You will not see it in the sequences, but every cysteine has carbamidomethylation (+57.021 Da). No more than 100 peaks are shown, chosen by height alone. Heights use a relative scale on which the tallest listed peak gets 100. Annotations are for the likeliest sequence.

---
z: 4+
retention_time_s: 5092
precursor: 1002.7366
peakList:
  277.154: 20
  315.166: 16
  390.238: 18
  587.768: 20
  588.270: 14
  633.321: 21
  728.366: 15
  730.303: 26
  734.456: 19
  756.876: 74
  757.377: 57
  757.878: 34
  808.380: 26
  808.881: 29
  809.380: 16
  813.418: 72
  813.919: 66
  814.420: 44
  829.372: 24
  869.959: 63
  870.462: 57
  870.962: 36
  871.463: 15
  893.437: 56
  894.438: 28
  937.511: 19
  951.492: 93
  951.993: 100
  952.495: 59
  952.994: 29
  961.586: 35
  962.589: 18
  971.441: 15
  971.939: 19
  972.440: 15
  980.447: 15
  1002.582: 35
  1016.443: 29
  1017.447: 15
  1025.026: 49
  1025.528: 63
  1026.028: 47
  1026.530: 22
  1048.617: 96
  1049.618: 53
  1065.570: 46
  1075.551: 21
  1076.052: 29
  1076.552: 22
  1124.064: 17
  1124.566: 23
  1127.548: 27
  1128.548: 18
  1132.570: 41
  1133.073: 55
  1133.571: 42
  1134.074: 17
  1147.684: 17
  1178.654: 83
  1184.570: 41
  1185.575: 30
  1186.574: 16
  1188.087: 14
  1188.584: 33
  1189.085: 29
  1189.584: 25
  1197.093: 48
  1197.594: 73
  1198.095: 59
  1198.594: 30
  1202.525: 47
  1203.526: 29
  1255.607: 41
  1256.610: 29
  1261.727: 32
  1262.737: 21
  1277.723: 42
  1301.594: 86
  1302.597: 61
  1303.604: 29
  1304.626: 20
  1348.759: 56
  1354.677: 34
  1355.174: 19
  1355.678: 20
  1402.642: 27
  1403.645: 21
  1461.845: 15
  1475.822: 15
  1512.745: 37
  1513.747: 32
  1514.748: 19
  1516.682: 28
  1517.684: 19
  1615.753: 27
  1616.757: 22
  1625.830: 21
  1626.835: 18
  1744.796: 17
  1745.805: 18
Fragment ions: 633.321 y5, 893.437 y7 +PY, 1127.548 y9 +PH, 1184.570 y10 +G, 1255.607 y11 +A, 1354.677 y12 +V, 728.366 y13^2+ +T, 1512.745 y14 +G, 756.876 y14^2+, 1625.830 y15 +I, 813.418 y15^2+, 869.959 y16^2+ +I, 951.492 y17^2+ +Y, 1025.026 y18^2+ +F, 1075.551 y19^2+ +T, 1132.570 y20^2+ +N, 1197.093 y21^2+ +E, 1016.443 b9, 1202.525 b10 +W, 1301.594 b11 +V, 1402.642 b12 +T, 1516.682 b13 +N, 1615.753 b14 +V, 808.380 b14^2+, 1744.796 b15 +E, 980.447 b17^2+ +NT, 1124.064 y20-NH3^2+, 1188.087 y21-H2O^2+, 1188.584 y21-NH3^2+, 971.441 b17-H2O^2+, 277.154 internal YI, 315.166 internal VTN, 390.238 internal YII, 757.377 y14^2+ M+1, 757.878 y14^2+ M+2, 808.881 b14^2+ M+1, 809.380 b14^2+ M+2, 813.919 y15^2+ M+1, 814.420 y15^2+ M+2, 870.462 y16^2+ M+1, 870.962 y16^2+ M+2, 871.463 y16^2+ M+3, 894.438 y7 M+1, 951.993 y17^2+ M+1, 952.495 y17^2+ M+2, 952.994 y17^2+ M+3, 971.939 b17-H2O^2+ M+1, 972.440 b17-H2O^2+ M+2, 1017.447 b9 M+1, 1025.528 y18^2+ M+1, 1026.028 y18^2+ M+2, 1026.530 y18^2+ M+3, 1076.052 y19^2+ M+1, 1076.552 y19^2+ M+2, 1124.566 y20-NH3^2+ M+1, 1128.548 y9 M+1, 1133.073 y20^2+ M+1, 1133.571 y20^2+ M+2, 1134.074 y20^2+ M+3, 1185.575 y10 M+1, 1186.574 y10 M+2, 1189.085 y21-NH3^2+ M+1, 1189.584 y21-NH3^2+ M+2, 1197.594 y21^2+ M+1, 1198.095 y21^2+ M+2, 1198.594 y21^2+ M+3, 1203.526 b10 M+1, 1256.610 y11 M+1, 1302.597 b11 M+1, 1303.604 b11 M+2, 1355.678 y12 M+1, 1403.645 b12 M+1, 1513.747 y14 M+1, 1514.748 y14 M+2, 1517.684 b13 M+1, 1616.757 b14 M+1, 1626.835 y15 M+1, 1745.805 b15 M+1
Match: DALNEAMRDWVTNVENTFYIIGTVAGPHPYPMMVR, confident
Formula: C179H271N47O52S3
Calculated mass: 4006.9168 Da
Mass error: +0.1 ppm
Intensity explained: 79%
Cleavages seen: 20 of 34
Protein match: Tryptophan synthase beta chain (trpB, Q0K8H5)

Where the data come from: Organism: Cupriavidus necator H16. Recorded for this sample: strain: H16 (DSM 428); genome: GCA_000009285.2; material: whole cells; setting: chemostat steady state; medium: minimal medium, ammonium limitation (fructose carbon source); dilution rate: 0.20 per hour. The sample was digested using trypsin. Peptides were fragmented with HCD and the spectra were recorded on Q Exactive HF.